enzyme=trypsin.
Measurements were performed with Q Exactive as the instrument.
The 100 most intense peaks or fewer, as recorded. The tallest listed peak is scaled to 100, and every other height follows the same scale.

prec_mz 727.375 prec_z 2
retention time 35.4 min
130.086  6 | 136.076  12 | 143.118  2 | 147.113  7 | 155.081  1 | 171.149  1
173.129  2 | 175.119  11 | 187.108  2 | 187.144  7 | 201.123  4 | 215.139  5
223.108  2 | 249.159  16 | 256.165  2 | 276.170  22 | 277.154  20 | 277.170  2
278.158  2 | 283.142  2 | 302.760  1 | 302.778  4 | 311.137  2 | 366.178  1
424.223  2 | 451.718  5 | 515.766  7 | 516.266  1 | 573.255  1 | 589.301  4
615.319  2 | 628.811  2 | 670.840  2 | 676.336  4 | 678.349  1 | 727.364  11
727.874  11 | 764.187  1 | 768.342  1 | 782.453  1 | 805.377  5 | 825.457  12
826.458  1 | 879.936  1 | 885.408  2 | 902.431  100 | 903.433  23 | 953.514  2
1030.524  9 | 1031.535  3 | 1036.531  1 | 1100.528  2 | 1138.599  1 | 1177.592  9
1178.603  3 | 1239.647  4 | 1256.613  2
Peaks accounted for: 136.08 -> imm. Y, 175.12 -> y1, 249.16 -> a2, 276.17 -> int FK, 277.15 -> b2, 277.17 -> int FK isotope, 278.16 -> b2 isotope, 283.14 -> int YF-CO, 311.14 -> int YF, 424.22 -> b3, 451.72 -> y9 2+, 515.77 -> y10 2+, 516.27 -> y10 2+ isotope, 589.30 -> y6, 676.34 -> y7, 805.38 -> y8, 885.41 -> y9-NH3, 902.43 -> y9, 903.43 -> y9 isotope, 1030.52 -> y10, 1031.54 -> y10 isotope, 1177.59 -> y11, 1178.60 -> y11 isotope
Peptide candidates:
- IYFKPESGQAGTR (0.99)
Modifications: none | Molecular formula: C65H100N18O20 | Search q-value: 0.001 | Residues whose order the peaks leave open: I1-Y2, G8-T12